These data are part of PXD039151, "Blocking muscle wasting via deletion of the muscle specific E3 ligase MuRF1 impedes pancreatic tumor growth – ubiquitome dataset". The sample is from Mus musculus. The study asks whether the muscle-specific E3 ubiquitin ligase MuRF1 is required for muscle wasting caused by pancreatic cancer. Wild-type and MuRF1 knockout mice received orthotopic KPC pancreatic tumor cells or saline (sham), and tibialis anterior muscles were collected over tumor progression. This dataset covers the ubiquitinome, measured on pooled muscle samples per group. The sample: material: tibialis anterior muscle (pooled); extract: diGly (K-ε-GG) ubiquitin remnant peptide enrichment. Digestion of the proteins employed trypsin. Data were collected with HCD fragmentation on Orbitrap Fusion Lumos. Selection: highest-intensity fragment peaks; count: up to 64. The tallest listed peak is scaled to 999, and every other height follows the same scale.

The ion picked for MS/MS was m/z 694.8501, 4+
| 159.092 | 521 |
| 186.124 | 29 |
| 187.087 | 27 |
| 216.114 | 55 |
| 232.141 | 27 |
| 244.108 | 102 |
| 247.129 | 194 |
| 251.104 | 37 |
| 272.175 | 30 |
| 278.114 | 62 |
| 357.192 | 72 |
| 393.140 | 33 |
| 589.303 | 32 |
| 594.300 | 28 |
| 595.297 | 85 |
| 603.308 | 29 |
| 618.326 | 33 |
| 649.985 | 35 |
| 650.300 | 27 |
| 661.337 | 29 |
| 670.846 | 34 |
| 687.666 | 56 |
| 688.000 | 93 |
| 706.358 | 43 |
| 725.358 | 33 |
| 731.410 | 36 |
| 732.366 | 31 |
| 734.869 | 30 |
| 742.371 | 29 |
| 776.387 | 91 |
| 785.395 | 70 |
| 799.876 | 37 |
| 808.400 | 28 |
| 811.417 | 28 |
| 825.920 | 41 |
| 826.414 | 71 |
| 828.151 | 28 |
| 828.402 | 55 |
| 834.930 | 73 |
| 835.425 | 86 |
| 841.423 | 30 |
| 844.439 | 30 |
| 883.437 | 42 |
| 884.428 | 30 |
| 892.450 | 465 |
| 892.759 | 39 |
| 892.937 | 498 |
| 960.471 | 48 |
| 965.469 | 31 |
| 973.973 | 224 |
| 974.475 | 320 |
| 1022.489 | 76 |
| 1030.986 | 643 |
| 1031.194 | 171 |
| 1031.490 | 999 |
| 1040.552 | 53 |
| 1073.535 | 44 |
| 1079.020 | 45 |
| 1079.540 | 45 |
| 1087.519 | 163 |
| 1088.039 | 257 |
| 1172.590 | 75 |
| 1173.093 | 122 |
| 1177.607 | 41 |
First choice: GKAEAHFSLVHYAGTVDYNIIGWLD (confidence 99%)
PTMs: none; Formula: C129H186N32O37; Calculated mass: 2775.3657 Da; Error: +2.0 ppm; Matched intensity: 74%; Backbone bonds with an ion: 16 of 24; Source protein: Myosin-4 (Myh4, Q5SX39); Protein positions: 574-598; Precursor neutral mass: 2775.371 Da; Peptide ends: one end was not made by the enzyme; Residues the ladder does not order: G1-K2, A3-H6, F7-S8, L9-V10, I21-G22, L24-D25
Identified fragments: 247.13 y2; 603.31 y5; 186.12 b2; 594.30 b6; 828.40 b8; 1040.55 b10; 1177.61 b11; 589.30 b11(2+); 670.85 b12(2+); 706.36 b13(2+); 734.87 b14(2+); 785.40 b15(2+); 834.93 b16(2+); 892.45 b17(2+); 595.30 b17(3+); 973.97 b18(2+); 1030.99 b19(2+); 687.67 b19(3+); 725.36 b20(3+); 1172.59 b22(2+); 776.39 b15-H2O(2+); 825.92 b16-H2O(2+); 826.41 b16-NH3(2+); 883.44 b17-H2O(2+); 965.47 b18-NH3(2+); 1022.49 b19-NH3(2+); 1079.02 b20-NH3(2+); 216.11 int. GW-CO; 244.11 int. GW; 278.11 int. YN; 357.19 int. IGW; 393.14 int. DYN; 159.09 Imm-W; 688.00 b19(3+) iso1; 835.43 b16(2+) iso1; 974.48 b18(2+) iso1; 1031.49 b19(2+) iso1; 1173.09 b22(2+) iso1